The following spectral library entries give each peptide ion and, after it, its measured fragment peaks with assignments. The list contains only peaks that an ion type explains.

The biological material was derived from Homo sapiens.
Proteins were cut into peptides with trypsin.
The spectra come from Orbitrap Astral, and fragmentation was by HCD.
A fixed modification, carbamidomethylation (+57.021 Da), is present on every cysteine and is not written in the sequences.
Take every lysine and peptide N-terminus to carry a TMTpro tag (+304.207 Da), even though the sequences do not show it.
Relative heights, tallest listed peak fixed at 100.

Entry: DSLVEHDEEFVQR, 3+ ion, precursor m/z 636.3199
110.071, 100 imm. H;
175.118, 44 y1+;
305.213, 51 cleaved tag;
507.274, 52 b2+;
549.312, 37 y4+;
550.779, 26 b7++;
620.353, 56 b3+;
807.401, 84 y6+;
848.462, 82 b5+;
922.419, 78 y7+
Reliability: 0.99